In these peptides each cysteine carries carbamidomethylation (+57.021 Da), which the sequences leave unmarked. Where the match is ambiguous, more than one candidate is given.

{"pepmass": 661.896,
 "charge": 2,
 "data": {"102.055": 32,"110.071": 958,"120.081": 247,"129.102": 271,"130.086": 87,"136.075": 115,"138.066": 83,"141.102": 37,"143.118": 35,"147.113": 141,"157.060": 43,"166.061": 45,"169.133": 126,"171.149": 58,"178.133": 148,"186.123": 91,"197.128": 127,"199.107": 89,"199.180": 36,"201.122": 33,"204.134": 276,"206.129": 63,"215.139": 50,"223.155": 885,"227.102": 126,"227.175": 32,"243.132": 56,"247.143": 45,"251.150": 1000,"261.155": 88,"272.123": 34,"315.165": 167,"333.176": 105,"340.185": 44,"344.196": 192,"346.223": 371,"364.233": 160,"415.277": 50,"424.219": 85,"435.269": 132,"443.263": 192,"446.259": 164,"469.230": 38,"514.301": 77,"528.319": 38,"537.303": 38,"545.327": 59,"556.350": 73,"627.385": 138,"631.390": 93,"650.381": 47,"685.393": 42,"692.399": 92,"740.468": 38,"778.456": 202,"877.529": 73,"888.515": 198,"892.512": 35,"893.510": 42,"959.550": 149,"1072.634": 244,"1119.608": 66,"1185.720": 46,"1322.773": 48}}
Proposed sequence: HLIAPVFVIEGK (prob. 99%)
Monoisotopic mass: 1321.7758 Da; Share of listed intensity explained: 81%; Backbone bonds with an ion: 10 of 11; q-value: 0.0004
Peak annotations:
b2 251.150
imm. H 110.071
a2 223.155
b3-H2O 346.223
y2 204.134
y1-H2O 129.102
imm. F 120.081
y10 1072.634
b7 778.456
y8 888.515
int PVFV 443.263
int PVF 344.196
y3-H2O 315.165
y4 446.259
b3 364.233
y9 959.550
y1 147.113
b4 435.269
int PV 197.128
int PV-CO 169.133
y3 333.176
b6 631.390
y6 692.399
y2-H2O 186.123
y1-NH3 130.086
int PVFVI 556.350
b8 877.529
y5 545.327
int IE 243.132
int IE-CO 215.139
precursor 1322.773
y11 1185.720
int VF 247.143
int PVFVIE 685.393
int LI-CO 199.180
imm. E 102.055
int LI 227.175

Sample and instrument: Peptides were generated by digestion with trypsin. The instrument was Q Exactive. The software merged each recognised isotope cluster into one peak at charge 1.